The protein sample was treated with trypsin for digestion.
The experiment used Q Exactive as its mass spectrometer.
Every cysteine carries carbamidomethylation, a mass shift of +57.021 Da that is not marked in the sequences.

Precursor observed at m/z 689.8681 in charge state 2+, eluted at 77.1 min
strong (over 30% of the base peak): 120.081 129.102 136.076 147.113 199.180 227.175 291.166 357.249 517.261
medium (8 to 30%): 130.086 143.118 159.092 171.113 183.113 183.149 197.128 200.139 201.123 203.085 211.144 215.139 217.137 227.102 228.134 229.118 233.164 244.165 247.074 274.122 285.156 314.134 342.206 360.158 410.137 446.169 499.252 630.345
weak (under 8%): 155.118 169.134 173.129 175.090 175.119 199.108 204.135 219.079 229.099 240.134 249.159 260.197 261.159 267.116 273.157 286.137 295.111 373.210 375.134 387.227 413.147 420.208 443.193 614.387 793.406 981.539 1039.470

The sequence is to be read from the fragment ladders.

The neutral mass of the precursor (m/z 689.8681, 2+) is 1377.722 Da.

y ladder, read from the C-terminal end, beginning with water plus a proton (19.018):
y1 147.113: +128.095 = K
y2 204.135: +57.022 = G
y3 291.166: +87.031 = S
y4 420.208: +129.042 = E
y5 517.261: +97.053 = P
y6 630.345: +113.084 = L/I
y7 793.406: +163.061 = Y
y9 1039.470: +246.064 = possibly D + M
Remainder from the last y ion to MH+: 339.26 = an unread stretch

These singly charged ions give only part of the sequence: [339.26 Da][246.064 Da]YLPESGK. Read L as L or I.

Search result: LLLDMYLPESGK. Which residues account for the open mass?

Gap 339.26 -> LLL (339.252)
Gap 246.064 -> DM (246.067)
Whole peptide: calculated 1377.721 Da, measured 1377.722.

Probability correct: 0.99
Peak annotations: 199.180: a_2, 517.261: y_5, 129.102: y_1-H2O, 227.175: b_2, 136.076: imm Y, 291.166: y_3, 147.113: y_1, 130.086: y_1-NH3, 227.102: internal PE, 630.345: y_6, 247.074: internal DM, 410.137: internal DMY, 183.149: internal LP-CO, 201.123: internal LD-CO, 499.252: y_5-H2O, 211.144: internal LP, 360.158: internal LDM, 314.134: internal PES, 229.118: internal LD, 793.406: y_7, 204.135: y_2, 199.108: internal PE-CO, 267.116: internal MY-CO, 295.111: internal MY, 219.079: internal DM-CO, 420.208: y_4, 273.157: y_3-H2O, 1039.470: y_9